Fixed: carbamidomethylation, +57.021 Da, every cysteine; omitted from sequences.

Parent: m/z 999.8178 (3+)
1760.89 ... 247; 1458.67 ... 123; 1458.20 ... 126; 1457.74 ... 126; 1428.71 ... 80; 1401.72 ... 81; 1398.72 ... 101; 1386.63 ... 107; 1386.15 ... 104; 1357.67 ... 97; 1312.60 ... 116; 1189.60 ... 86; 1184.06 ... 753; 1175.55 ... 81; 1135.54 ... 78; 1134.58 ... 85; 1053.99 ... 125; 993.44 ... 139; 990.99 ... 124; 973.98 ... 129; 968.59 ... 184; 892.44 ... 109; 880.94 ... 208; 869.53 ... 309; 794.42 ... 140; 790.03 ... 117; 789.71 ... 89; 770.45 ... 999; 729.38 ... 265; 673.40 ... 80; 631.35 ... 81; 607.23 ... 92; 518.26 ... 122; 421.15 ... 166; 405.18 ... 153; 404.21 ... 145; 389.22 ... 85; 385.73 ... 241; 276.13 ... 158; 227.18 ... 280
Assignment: ILFGAEPYCWPDATLENKYPEVAEGK (very likely)
Modified residues: only the fixed ones | Formula: C138H201N31O42S | Mass error: +1.7 ppm | Share of listed intensity explained: 50% | Backbone bonds with an ion: 11 of 25 | Protein match: Fe2OG dioxygenase domain-containing protein (PSYICH_LOCUS13882, A0A9P0GJZ7) | Protein's organism: Psylliodes chrysocephalus | Observed mass: 2996.432 Da
Peak assignments: 227.18 b2 | 276.13 internal-FGA | 404.21 y4 | 405.18 internal-FGAE | 421.15 internal-PYC | 518.26 internal-KYPE | 607.23 internal-PYCW | 631.35 b6 | 729.38 y7 | 880.94 y16++ | 892.44 y8 | 973.98 y17++ | 1053.99 y18++ | 1134.58 y10 | 1135.54 y19++ | 1175.55 y20-NH3++ | 1184.06 y20++ | 1312.60 y23++ | 1386.15 y24++ | 1760.89 y16

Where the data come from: Sample origin: Psylliodes chrysocephalus. The study asks whether the microRNA pathway regulates obligatory summer dormancy (aestivation) in the cabbage stem flea beetle. Female adults fed dsRNA against Dicer-1 and Drosha, or control dsRNA against GFP, were sampled before aestivation (5 days) and during aestivation (15 days), with controls also at 30 days. Whole-body proteomes were compared by label-free quantification. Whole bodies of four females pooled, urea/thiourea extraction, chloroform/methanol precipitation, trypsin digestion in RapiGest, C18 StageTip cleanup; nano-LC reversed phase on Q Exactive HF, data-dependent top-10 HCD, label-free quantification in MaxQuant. Conditions of this sample: material: whole body, adult females (pool of 4). Proteins were subjected to digestion with trypsin. The fragments were produced by HCD.